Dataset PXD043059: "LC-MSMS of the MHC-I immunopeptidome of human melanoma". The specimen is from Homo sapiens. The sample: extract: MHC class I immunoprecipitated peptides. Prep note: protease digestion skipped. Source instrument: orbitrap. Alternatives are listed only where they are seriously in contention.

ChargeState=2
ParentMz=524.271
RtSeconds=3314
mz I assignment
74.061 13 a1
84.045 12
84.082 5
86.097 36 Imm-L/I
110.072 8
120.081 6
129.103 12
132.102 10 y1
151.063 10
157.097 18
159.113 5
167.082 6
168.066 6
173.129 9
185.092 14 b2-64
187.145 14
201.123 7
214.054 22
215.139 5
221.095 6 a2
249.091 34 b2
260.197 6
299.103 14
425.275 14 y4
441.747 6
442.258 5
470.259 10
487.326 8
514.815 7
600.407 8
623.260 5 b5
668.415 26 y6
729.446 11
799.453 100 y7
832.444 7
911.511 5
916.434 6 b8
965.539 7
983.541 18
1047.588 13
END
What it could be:
  TM(+15.99)MSRPPVL (95%)
Calculated monoisotopic mass: 1046.5253 Da | Bond coverage: 4 of 8 | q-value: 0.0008 | Neutral mass: 1046.527 Da